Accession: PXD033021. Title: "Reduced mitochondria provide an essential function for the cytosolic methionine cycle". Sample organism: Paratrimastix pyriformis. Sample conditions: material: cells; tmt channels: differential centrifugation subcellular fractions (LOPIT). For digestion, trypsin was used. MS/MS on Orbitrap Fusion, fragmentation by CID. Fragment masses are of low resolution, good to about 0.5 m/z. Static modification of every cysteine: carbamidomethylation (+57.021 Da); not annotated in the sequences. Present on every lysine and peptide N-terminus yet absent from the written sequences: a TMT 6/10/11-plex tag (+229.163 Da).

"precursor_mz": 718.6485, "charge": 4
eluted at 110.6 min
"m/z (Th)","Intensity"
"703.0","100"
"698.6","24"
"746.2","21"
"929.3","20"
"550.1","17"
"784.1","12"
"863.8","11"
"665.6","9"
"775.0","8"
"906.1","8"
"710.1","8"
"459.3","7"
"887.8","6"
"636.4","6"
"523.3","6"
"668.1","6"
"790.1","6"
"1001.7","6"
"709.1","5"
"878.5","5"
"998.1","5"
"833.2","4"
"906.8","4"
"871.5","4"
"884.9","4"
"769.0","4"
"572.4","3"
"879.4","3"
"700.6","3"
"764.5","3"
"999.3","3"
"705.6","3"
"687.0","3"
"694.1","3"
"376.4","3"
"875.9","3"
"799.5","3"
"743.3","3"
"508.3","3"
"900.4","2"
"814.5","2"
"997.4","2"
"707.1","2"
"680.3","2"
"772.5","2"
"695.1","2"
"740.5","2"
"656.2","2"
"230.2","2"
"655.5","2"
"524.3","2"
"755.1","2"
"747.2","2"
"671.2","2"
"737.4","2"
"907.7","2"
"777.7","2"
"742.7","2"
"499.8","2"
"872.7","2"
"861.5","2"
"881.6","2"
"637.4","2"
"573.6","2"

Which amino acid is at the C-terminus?
Lysine [K].

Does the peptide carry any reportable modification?
Yes; oxidation on M17.

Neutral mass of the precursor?
That works out to 2870.565 Da: (m/z − 1.00728) × 4.

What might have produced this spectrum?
{"GMPILKPYGYFMHNQIM(+15.99)K": 0.99}

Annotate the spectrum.
703.0 (b14+++); 746.2 (b15+++ or y4-H2O); 929.3 (b12++); 550.1 (b6++); 784.1 (b16+++); 863.8 (b11++); 665.6 (b13+++); 636.4 (y3); 523.3 (y2); 790.1 (b10++); 878.5 (y5); 764.5 (y4); 376.4 (y1); 524.3 (y2 13C); 637.4 (y3 13C)

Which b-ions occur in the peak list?
b6, b10, b11, b12, b13, b14 and b16.

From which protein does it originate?
proline--tRNA ligase (PAPYR_8004, A0ABQ8UBN1), residues 119 to 136.

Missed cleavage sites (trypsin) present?
No missed sites.